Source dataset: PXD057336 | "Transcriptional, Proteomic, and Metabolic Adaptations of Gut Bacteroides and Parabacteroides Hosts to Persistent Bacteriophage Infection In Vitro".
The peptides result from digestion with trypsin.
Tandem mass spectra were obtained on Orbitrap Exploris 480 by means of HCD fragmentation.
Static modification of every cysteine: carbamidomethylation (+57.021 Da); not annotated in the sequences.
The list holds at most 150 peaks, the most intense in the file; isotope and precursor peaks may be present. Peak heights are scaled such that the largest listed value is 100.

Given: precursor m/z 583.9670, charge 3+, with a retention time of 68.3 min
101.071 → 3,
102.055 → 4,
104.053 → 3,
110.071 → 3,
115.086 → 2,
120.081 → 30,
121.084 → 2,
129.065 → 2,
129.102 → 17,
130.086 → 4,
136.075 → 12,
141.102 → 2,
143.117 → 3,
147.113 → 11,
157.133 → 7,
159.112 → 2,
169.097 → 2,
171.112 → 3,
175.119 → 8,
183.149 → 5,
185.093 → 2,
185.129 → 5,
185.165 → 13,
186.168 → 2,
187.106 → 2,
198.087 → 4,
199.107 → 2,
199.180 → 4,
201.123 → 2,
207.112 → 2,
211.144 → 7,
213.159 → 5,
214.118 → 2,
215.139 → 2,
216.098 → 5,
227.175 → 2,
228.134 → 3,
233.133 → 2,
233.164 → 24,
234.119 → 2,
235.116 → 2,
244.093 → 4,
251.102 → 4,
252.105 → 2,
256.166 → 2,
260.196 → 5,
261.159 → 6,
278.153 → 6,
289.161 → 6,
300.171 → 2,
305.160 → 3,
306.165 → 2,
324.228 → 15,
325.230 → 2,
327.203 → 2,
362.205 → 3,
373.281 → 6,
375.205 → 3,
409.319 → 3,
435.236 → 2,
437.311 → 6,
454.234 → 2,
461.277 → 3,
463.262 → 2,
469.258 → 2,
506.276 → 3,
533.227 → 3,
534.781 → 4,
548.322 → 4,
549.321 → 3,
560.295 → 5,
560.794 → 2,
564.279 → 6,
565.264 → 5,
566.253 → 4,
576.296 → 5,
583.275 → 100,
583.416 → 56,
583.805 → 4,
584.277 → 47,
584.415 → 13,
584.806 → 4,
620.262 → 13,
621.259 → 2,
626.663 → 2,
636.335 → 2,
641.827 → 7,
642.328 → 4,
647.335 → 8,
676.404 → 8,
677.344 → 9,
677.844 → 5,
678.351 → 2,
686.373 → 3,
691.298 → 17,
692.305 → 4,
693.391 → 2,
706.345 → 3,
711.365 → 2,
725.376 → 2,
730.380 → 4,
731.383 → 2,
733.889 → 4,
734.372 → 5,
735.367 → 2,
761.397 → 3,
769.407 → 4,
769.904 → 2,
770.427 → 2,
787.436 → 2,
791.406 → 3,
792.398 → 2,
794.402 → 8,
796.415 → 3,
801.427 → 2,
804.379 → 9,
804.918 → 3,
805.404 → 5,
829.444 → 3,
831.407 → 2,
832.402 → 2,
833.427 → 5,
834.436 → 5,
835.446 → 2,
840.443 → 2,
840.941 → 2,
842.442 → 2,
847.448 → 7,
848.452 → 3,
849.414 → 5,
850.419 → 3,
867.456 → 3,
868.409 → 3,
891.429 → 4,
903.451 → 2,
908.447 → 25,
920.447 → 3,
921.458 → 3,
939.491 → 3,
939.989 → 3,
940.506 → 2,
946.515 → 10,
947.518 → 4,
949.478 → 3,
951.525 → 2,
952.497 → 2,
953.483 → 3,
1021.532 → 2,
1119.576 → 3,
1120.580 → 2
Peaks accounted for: 175.119 y1, 289.161 y2, 533.227 y4, 620.262 y5, 691.298 y6, 804.379 y7, 903.451 y8, 201.123 b2, 435.236 b4, 548.322 b5, 847.448 b8, 946.515 b9, 829.444 b8-18, 102.055 imm E, 104.053 imm M, 110.071 imm H, 692.305 y6 13C, 848.452 b8 13C, 947.518 b9 13C
Proposed sequence: ISPHLPMAVIASEDNR - secure, 99%
Matched intensity: 12%
Bonds covered: 10 of 15
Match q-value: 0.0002
Measured neutral mass: 1748.879 Da
Order not fixed by the main ion series: I1-S2, P3-H4, P6-A8, E13-D14
Likely interfering peptide: IVNEPTAAALAYGIDKANKDMK/4 at m/z 584.06, with 147.113 y1, 213.159 b2, 278.153 y2, 327.203 b3, 725.376 b7, 796.415 b8, 867.456 b9, 949.478 y8, 1119.576 y10